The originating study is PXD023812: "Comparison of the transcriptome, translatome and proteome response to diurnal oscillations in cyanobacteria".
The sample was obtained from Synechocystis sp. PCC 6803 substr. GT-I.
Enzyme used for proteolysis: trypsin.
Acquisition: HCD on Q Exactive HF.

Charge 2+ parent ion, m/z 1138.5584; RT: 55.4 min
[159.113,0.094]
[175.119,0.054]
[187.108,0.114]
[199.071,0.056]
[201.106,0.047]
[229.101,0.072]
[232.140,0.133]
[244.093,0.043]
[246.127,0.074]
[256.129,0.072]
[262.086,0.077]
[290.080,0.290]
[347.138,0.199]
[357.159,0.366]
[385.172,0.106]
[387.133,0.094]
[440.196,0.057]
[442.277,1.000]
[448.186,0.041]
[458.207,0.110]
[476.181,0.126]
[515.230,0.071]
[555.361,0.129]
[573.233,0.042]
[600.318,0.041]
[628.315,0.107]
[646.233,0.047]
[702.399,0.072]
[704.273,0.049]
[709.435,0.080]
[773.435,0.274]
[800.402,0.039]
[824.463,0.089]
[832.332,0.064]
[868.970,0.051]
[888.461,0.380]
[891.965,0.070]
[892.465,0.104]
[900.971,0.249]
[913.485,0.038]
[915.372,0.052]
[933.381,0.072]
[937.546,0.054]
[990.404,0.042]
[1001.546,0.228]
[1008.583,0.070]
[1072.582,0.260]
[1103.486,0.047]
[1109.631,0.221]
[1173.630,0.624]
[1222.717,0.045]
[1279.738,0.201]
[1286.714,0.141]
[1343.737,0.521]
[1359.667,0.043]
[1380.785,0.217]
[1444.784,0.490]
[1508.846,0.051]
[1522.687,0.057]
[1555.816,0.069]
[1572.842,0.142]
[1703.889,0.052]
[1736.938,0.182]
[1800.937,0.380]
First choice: SVC[Carbamidomethyl]EPMQTGITAIDAM[Oxidation]IPIGR - very strong, 99%
Mods: carbamidomethylation on C3 and oxidation on M16
Error: +0.5 ppm
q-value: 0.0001
Species: Synechocystis sp.
Order not shown by the fragments: S1-V2, P18-I19
Fragment ions: y1+ at 175.119; y2+ at 232.140; y4+ at 442.277; y5+ at 555.361; y6+ at 702.399; y7+ at 773.435; y8+ at 888.461; y9+ at 1001.546; y10+ at 1072.582; y11+ at 1173.630; y12+ at 1286.714; y13+ at 1343.737; y14+ at 1444.784; y15+ at 1572.842; y16+ at 1703.889; y17+ at 1800.937; y17++ at 900.971; b2+ at 187.108; b3+ at 347.138; b4+ at 476.181; b5+ at 573.233; b6+ at 704.273; b7+ at 832.332; b8+ at 933.381; b9+ at 990.404; b10+ at 1103.486; y7-CH4SO+ at 709.435; y8-CH4SO+ at 824.463; y9-CH4SO+ at 937.546; y10-CH4SO+ at 1008.583; y11-CH4SO+ at 1109.631; y12-CH4SO+ at 1222.717; y13-CH4SO+ at 1279.738; y14-CH4SO+ at 1380.785; y15-CH4SO+ at 1508.846; y15-NH3+ at 1555.816; y17-CH4SO+ at 1736.938; y17-CH4SO++ at 868.970; y17-H2O++ at 891.965; y17-NH3++ at 892.465; b8-H2O+ at 915.372; a2+ at 159.113; a4+ at 448.186; internal PM-CO at 201.106; internal PM at 229.101; internal C[Carbamidomethyl]E-CO at 262.086; internal C[Carbamidomethyl]E at 290.080; internal PMQ at 357.159; internal C[Carbamidomethyl]EP at 387.133; internal PMQT at 458.207; internal PMQTG at 515.230; internal PMQTGI at 628.315